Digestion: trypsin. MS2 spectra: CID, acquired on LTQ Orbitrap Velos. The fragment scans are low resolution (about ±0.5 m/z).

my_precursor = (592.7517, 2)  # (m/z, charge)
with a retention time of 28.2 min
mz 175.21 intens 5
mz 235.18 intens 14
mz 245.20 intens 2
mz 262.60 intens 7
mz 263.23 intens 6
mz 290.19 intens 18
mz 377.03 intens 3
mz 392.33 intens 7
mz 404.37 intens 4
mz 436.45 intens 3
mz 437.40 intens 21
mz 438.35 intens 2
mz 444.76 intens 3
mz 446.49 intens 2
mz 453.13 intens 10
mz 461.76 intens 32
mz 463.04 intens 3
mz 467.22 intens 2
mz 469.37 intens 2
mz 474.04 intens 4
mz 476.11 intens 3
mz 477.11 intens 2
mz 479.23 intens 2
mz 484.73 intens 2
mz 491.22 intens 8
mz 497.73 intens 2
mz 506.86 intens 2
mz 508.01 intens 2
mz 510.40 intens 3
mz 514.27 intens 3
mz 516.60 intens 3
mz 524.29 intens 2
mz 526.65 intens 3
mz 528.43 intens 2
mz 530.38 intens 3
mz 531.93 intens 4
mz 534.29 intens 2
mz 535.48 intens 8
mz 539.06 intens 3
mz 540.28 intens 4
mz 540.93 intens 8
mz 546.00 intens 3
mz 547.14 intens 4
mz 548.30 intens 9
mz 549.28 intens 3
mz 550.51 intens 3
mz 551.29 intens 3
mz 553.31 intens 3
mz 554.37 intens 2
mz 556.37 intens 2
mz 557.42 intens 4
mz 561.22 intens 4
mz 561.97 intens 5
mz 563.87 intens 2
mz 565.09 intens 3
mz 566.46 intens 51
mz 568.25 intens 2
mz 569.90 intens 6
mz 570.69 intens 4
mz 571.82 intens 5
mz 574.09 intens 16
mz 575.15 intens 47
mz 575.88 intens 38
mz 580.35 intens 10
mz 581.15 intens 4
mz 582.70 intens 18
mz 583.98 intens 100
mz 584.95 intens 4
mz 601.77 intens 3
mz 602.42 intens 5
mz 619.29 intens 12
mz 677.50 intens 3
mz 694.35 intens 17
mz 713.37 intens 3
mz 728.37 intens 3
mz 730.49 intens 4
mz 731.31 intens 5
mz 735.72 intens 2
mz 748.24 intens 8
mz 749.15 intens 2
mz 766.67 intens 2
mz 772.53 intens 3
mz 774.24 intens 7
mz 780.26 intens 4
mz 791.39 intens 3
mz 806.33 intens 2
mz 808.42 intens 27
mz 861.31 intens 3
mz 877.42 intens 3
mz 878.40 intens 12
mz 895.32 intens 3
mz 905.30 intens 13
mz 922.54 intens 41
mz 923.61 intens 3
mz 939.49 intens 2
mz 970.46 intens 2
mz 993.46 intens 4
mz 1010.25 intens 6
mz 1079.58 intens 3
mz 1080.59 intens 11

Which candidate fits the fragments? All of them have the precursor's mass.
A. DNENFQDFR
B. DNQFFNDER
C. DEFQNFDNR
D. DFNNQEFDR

D - DFNNQEFDR. Matched b and y ions: 6 for A, 4 for B, 7 for C and 17 for D.

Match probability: 0.99
Labelled peaks: 175.21: y1 +R; 290.19: y2 +D; 437.40: y3 +F; 566.46: y4 +E; 694.35: y5 +Q; 808.42: y6 +N; 922.54: y7 +N; 461.76: y7^2; 535.48: y8^2 +F; 263.23: b2 +DF; 491.22: b4 +NN; 619.29: b5 +Q; 748.24: b6 +E; 895.32: b7 +F; 548.30: y4-18; 791.39: y6-17; 245.20: b2-18; 731.31: b6-17; 877.42: b7-18; 878.40: b7-17; 993.46: b8-17; 235.18: a2; 583.98: prec-18^2; 438.35: y3 M+1; 749.15: b6 M+1; 923.61: y7 M+1